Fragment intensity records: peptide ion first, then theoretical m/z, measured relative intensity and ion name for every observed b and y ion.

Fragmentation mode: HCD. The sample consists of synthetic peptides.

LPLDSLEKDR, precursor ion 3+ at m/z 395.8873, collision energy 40
pic 175.119 intensité 999 (y1)
pic 211.144 intensité 409 (b2)
pic 290.146 intensité 226 (y2)
pic 330.687 intensité 116 (y5²⁺)
pic 374.203 intensité 201 (y6²⁺)
pic 418.241 intensité 458 (y3)
pic 431.717 intensité 247 (y7²⁺)
pic 547.283 intensité 525 (y4)
pic 660.367 intensité 273 (y5)
pic 747.400 intensité 533 (y6)
pic 862.427 intensité 644 (y7)
pic 975.511 intensité 264 (y8)

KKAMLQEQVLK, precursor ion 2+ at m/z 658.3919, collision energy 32
pic 147.113 intensité 393 (y1)
pic 257.197 intensité 310 (b2)
pic 260.197 intensité 381 (y2)
pic 328.234 intensité 96 (b3)
pic 459.275 intensité 101 (b4)
pic 479.263 intensité 128 (b8²⁺)
pic 487.324 intensité 161 (y4)
pic 528.797 intensité 134 (b9²⁺)
pic 594.344 intensité 578 (y10²⁺)
pic 616.366 intensité 150 (y5)
pic 700.417 intensité 111 (b6)
pic 744.425 intensité 256 (y6)
pic 857.509 intensité 253 (y7)
pic 957.519 intensité 180 (b8)
pic 988.550 intensité 264 (y8)
pic 1056.587 intensité 318 (b9)
pic 1059.587 intensité 999 (y9)
pic 1169.671 intensité 216 (b10)
pic 1187.682 intensité 293 (y10)

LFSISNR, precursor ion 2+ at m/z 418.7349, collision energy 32
pic 175.119 intensité 603 (y1)
pic 261.160 intensité 88 (b2)
pic 289.162 intensité 13 (y2)
pic 348.192 intensité 30 (b3)
pic 376.194 intensité 153 (y3)
pic 489.278 intensité 119 (y4)
pic 576.310 intensité 999 (y5)
pic 723.378 intensité 259 (y6)

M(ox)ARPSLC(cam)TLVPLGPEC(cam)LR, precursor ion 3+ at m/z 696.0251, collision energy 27
pic 175.119 intensité 48 (y1)
pic 416.694 intensité 41 (b7²⁺)
pic 422.721 intensité 16 (y7²⁺)
pic 467.218 intensité 171 (b8²⁺)
pic 471.247 intensité 498 (y8²⁺)
pic 520.781 intensité 37 (y9²⁺)
pic 523.760 intensité 155 (b9²⁺)
pic 559.266 intensité 17 (b5)
pic 573.294 intensité 93 (b10²⁺)
pic 672.350 intensité 28 (b6)
pic 674.329 intensité 86 (y5)
pic 678.362 intensité 43 (b12²⁺)
pic 731.350 intensité 202 (y6)
pic 832.380 intensité 34 (b7)
pic 844.435 intensité 57 (y7)
pic 933.428 intensité 140 (b8)
pic 941.487 intensité 999 (y8)
pic 956.478 intensité 14 (b17²⁺)
pic 1040.556 intensité 48 (y9)
pic 1046.512 intensité 169 (b9)
pic 1145.581 intensité 266 (b10)

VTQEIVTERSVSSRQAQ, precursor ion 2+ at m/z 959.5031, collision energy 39
pic 147.076 intensité 452 (y1)
pic 201.123 intensité 275 (b2)
pic 329.182 intensité 197 (b3)
pic 458.225 intensité 999 (b4)
pic 509.773 intensité 346 (y9²⁺)
pic 571.309 intensité 244 (b5)
pic 676.337 intensité 389 (y6)
pic 730.894 intensité 357 (y13²⁺)
pic 775.406 intensité 156 (y7)
pic 786.921 intensité 389 (b14²⁺)
pic 862.438 intensité 380 (y8)
pic 886.469 intensité 248 (b16²⁺)
pic 1572.834 intensité 289 (b14)

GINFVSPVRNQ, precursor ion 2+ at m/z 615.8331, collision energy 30
pic 147.076 intensité 23 (y1)
pic 171.113 intensité 101 (b2)
pic 261.119 intensité 22 (y2)
pic 285.156 intensité 377 (b3)
pic 307.174 intensité 14 (y5²⁺)
pic 350.690 intensité 9 (y6²⁺)
pic 417.220 intensité 53 (y3)
pic 432.224 intensité 166 (b4)
pic 473.759 intensité 3 (y8²⁺)
pic 516.289 intensité 15 (y4)
pic 530.780 intensité 5 (y9²⁺)
pic 531.293 intensité 48 (b5)
pic 613.342 intensité 402 (y5)
pic 618.325 intensité 18 (b6)
pic 700.374 intensité 999 (y6)
pic 799.442 intensité 434 (y7)
pic 946.510 intensité 140 (y8)
pic 970.547 intensité 21 (b9)
pic 1060.553 intensité 61 (y9)
pic 1084.590 intensité 8 (b10)